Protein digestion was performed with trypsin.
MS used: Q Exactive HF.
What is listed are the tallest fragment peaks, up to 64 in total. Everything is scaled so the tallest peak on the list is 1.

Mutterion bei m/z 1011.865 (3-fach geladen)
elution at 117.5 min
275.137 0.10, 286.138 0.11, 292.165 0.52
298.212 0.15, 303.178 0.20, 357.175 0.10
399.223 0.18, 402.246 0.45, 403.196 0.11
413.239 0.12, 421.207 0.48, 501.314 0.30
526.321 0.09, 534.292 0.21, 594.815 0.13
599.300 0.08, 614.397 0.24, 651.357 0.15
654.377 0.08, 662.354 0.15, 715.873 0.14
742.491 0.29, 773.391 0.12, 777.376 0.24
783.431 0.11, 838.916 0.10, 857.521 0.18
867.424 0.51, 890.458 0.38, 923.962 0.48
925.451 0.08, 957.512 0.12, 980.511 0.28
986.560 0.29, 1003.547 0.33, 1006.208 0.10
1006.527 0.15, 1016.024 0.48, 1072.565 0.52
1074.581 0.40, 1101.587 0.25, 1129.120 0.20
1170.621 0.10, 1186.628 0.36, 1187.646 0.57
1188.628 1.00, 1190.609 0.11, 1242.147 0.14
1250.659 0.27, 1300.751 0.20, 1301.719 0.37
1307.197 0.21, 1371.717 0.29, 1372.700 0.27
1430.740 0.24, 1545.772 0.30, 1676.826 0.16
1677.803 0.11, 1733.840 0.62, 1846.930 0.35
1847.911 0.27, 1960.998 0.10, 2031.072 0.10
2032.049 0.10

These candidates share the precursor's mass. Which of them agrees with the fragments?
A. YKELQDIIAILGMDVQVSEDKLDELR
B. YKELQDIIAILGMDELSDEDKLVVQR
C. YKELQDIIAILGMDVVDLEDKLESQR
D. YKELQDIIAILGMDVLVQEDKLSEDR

Answer: B, YKELQDIIAILGMDELSDEDKLVVQR. b and y ions matched: 29 for A, 40 for B, 30 for C and 30 for D.

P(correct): 99%
Peak assignments:
1188.628,y10
1733.840,y15
1072.565,y19++
292.165,b2
867.424,y15++
421.207,b3
1016.024,y18++
923.962,y16++
402.246,y3
1074.581,b9
890.458,b7
1301.719,y11
1186.628,y21++
1846.930,y16
1003.547,b8
1545.772,y13
501.314,y4
1371.717,y24++
742.491,y6
986.560,y8
980.511,y17++
1250.659,y22++
1101.587,y9
777.376,b6
614.397,y5
1430.740,y12
534.292,b4
1307.197,y23++
303.178,y2
1300.751,b11
1129.120,y20++
857.521,y7
1676.826,y14
662.354,b5
651.357,y11++
298.212,IIA internal
715.873,y12++
1242.147,y22-NH3++
594.815,y10++
957.512,y25+++
413.239,DIIA internal
773.391,y13++
403.196,b3-H2O
838.916,y14++
275.137,b2-NH3
2031.072,y18
357.175,LQD internal